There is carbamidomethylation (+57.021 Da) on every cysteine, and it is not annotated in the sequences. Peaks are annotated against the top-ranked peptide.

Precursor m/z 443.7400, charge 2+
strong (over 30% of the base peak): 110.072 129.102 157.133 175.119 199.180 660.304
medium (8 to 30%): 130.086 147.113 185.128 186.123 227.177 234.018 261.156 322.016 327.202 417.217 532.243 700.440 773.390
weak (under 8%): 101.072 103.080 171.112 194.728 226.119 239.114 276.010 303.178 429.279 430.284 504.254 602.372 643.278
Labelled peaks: {"101.072": "imm. Q", "175.119": "y1", "199.180": "a2", "227.177": "b2", "303.178": "y2", "417.217": "y3", "532.243": "y4", "643.278": "y5-NH3", "660.304": "y5", "773.390": "y6"}
Interpretation: LLQDNQR - 99%
Modifications: none; Elemental formula: C36H63N13O13; Precursor mass error: -1.6 ppm; Intensity explained: 33%; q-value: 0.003; Taxon: Homo sapiens; Precursor neutral mass: 885.465 Da

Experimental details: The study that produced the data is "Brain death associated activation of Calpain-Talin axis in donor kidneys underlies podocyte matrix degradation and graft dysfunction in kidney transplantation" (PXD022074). Sampled organism(s): Homo sapiens. Conditions of this sample: run type: fraction series; material: kidney cortex biopsy, pooled; fraction: gel slice 09. Digested with trypsin. MS/MS acquired on Q Exactive HF.